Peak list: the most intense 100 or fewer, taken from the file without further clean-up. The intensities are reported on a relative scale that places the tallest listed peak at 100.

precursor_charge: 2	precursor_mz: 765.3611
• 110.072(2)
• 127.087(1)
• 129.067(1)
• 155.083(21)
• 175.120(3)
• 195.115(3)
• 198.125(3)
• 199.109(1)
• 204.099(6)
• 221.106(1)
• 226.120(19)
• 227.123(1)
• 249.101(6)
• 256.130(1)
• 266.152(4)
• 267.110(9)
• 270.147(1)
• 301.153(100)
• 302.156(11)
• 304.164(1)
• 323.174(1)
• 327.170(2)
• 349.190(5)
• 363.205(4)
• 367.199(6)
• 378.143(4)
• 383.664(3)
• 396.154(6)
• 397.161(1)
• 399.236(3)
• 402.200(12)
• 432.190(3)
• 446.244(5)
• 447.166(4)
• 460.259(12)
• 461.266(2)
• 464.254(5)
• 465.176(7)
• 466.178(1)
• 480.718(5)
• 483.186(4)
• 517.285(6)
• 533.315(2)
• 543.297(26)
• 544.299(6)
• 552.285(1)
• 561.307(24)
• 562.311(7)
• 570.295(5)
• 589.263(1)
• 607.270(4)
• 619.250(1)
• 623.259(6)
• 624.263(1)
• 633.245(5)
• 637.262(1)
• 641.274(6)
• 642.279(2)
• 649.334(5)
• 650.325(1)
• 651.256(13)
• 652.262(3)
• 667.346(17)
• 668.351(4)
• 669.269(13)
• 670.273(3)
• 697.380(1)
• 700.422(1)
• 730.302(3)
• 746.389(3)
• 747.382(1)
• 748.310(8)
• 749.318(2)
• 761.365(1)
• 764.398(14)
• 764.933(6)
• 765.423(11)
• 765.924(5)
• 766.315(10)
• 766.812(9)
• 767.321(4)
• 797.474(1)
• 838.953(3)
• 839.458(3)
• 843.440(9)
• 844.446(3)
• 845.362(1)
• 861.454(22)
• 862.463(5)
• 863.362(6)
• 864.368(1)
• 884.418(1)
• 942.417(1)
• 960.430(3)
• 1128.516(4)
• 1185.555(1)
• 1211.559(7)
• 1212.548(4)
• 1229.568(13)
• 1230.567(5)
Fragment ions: y3 at 204.099; y4 at 301.153; y5 at 402.200; y7 at 570.295; y8 at 667.346; y10 at 861.454; b2 at 267.110; b3 at 396.154; b4 at 483.186; b5 at 669.269; b7++ at 432.190; b8 at 960.430; b8++ at 480.718; b10 at 1128.516; b11 at 1229.568; y2-H2O at 129.067; y7-H2O at 552.285; y8-H2O at 649.334; y9-H2O at 746.389; y10-H2O at 843.440; b2-H2O at 249.101; b3-H2O at 378.143; b4-H2O at 465.176; b5-H2O at 651.256; b6-H2O at 748.310; b7-H2O at 845.362; b8-H2O at 942.417; b11-H2O at 1211.559; a5 at 641.274; internal PG-CO at 127.087; internal PG at 155.083; internal PP at 195.115; internal TP at 199.109; internal PGA at 226.120; internal TPG at 256.130; internal PPA at 266.152; internal PAT at 270.147; internal ATPG at 327.170; internal PPPA at 363.205; internal PPAT at 367.199; internal PPPPA at 460.259; internal PPPAT at 464.254; internal PPPPAT at 561.307; H immonium at 110.072; internal PGA M+1 at 227.123; y4 M+1 at 302.156; b3 M+1 at 397.161; internal PPPPA M+1 at 461.266; b4-H2O M+1 at 466.178; internal PPPPAT M+1 at 562.311; a5 M+1 at 642.279; b5-H2O M+1 at 652.262; y8 M+1 at 668.351; b5 M+1 at 670.273; b6-H2O M+1 at 749.318; y10-H2O M+1 at 844.446; y10 M+1 at 862.463; b11 M+1 at 1230.567
Match: EHESWPPPPATPGAG
Confidence in the match: 99%
Modified residues: none
Calculated monoisotopic mass: 1528.6947 Da
Precursor mass error: +8.5 ppm
Share of listed intensity explained: 72%
Bond coverage: 9 of 14
Source protein: N-acetylglucosamine-1-phosphodiester alpha-N-acetylglucosaminidase (NAGPA, Q9UK23)
Location: 60-74
Measured neutral mass: 1528.708 Da
Order not shown by the fragments: E1-H2, P9-A10, G13-G15

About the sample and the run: The sample was sourced from Homo sapiens. Fragmentation | HCD.